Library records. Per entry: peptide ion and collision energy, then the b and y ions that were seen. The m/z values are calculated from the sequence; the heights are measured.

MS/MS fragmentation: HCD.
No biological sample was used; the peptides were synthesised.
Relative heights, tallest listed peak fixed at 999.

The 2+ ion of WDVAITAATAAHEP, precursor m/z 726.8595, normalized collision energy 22
```text
116.07: 165 (y1)
302.11: 352 (b2)
382.17: 96 (y3)
401.18: 378 (b3)
453.21: 116 (y4)
472.22: 372 (b4)
524.25: 103 (y5)
585.30: 341 (b5)
625.29: 274 (y6)
669.33: 237 (b13^2)
696.33: 307 (y7)
757.39: 94 (b7)
767.37: 360 (y8)
868.42: 999 (y9)
981.50: 400 (y10)
1052.54: 274 (y11)
1151.61: 140 (y12)
```

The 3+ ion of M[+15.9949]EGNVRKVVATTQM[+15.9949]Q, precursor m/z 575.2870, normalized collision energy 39
```text
147.08: 999 (y1)
277.09: 675 (b2)
294.11: 483 (y2)
334.11: 119 (b3)
416.21: 87 (b7^2)
448.15: 128 (b4)
465.74: 205 (b8^2)
515.28: 140 (b9^2)
547.22: 125 (b5)
550.80: 140 (b10^2)
589.32: 103 (y10^2)
601.32: 94 (b11^2)
703.32: 97 (b6)
715.87: 110 (b13^2)
831.41: 112 (b7)
930.48: 132 (b8)
1029.55: 110 (b9)
1100.59: 101 (b10)
```

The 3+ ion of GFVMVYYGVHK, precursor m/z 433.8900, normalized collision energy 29
```text
147.11: 136 (y1)
205.10: 381 (b2)
284.17: 442 (y2)
304.17: 129 (b3)
383.24: 58 (y3)
383.70: 55 (y6^2)
433.23: 102 (y7^2)
435.21: 46 (b4)
440.26: 315 (y4)
498.75: 104 (y8^2)
603.32: 597 (y5)
766.39: 999 (y6)
865.46: 671 (y7)
996.50: 141 (y8)
```

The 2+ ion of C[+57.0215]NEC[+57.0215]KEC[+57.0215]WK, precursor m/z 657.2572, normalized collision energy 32
```text
147.11: 990 (y1)
275.08: 961 (b2)
333.19: 859 (y2)
404.12: 828 (b3)
455.70: 153 (y6^2)
493.22: 999 (y3)
564.15: 337 (b4)
577.24: 359 (y8^2)
622.27: 839 (y4)
750.36: 611 (y5)
910.39: 789 (y6)
1039.43: 651 (y7)
1153.48: 144 (y8)
1167.40: 153 (b8)
```

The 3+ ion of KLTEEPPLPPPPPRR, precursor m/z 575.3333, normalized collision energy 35
```text
175.12: 730 (y1)
242.19: 106 (b2)
263.17: 80 (y4^2)
311.69: 372 (y5^2)
343.23: 39 (b3)
349.69: 102 (b6^2)
360.22: 514 (y6^2)
398.22: 51 (b7^2)
408.75: 999 (y7^2)
428.27: 64 (y3)
465.29: 26 (y8^2)
472.28: 43 (b4)
503.28: 89 (b9^2)
513.81: 64 (y9^2)
525.33: 226 (y4)
562.34: 730 (y10^2)
601.32: 403 (b5)
622.38: 498 (y5)
626.86: 75 (y11^2)
691.38: 75 (y12^2)
698.37: 392 (b6)
719.43: 506 (y6)
741.91: 516 (y13^2)
795.42: 90 (b7)
798.45: 636 (y14^2)
816.48: 376 (y7)
908.51: 492 (b8)
```

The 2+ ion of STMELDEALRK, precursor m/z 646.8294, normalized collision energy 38
```text
147.11: 60 (y1)
189.09: 411 (b2)
303.21: 116 (y2)
308.69: 9 (y5^2)
320.13: 75 (b3)
366.21: 27 (y6^2)
416.30: 94 (y3)
422.75: 60 (y7^2)
449.17: 113 (b4)
487.27: 30 (y8^2)
487.34: 355 (y4)
552.79: 50 (y9^2)
603.31: 343 (y10^2)
616.38: 834 (y5)
731.40: 946 (y6)
844.49: 999 (y7)
973.53: 844 (y8)
1104.57: 508 (y9)
1146.55: 12 (b10)
1205.62: 17 (y10)
```

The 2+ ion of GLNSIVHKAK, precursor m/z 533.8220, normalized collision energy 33
```text
147.11: 288 (y1)
171.11: 460 (b2)
218.15: 333 (y2)
285.16: 232 (b3)
346.24: 463 (y3)
348.23: 55 (y6^2)
372.19: 203 (b4)
391.75: 154 (y7^2)
448.77: 498 (y8^2)
460.77: 27 (b9^2)
483.30: 828 (y4)
485.27: 60 (b5)
505.31: 95 (y9^2)
582.37: 999 (y5)
695.46: 483 (y6)
721.40: 83 (b7)
782.49: 808 (y7)
849.49: 125 (b8)
896.53: 814 (y8)
920.53: 139 (b9)
```

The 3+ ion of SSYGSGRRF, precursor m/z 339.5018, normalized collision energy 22
```text
166.09: 5 (y1)
175.07: 88 (b2)
311.67: 10 (y5^2)
340.19: 312 (y6^2)
421.72: 999 (y7^2)
465.23: 530 (y8^2)
```

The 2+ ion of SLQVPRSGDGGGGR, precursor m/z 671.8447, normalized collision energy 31
```text
175.12: 133 (y1)
201.12: 126 (b2)
329.18: 331 (b3)
403.20: 999 (y5)
428.25: 38 (b4)
458.22: 137 (y10^2)
507.76: 25 (y11^2)
571.79: 34 (y12^2)
662.29: 105 (y8)
915.44: 43 (y10)
940.48: 827 (b9)
997.51: 174 (b10)
1168.57: 47 (b13)
```

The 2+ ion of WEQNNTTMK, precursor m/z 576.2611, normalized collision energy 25
```text
147.11: 94 (y1)
278.15: 81 (y2)
316.13: 465 (b2)
379.20: 91 (y3)
418.70: 63 (y7^2)
444.19: 69 (b3)
480.25: 59 (y4)
483.22: 19 (y8^2)
558.23: 44 (b4)
594.29: 77 (y5)
672.27: 20 (b5)
708.33: 289 (y6)
773.32: 6 (b6)
836.39: 999 (y7)
874.37: 12 (b7)
965.44: 435 (y8)
1005.41: 14 (b8)
```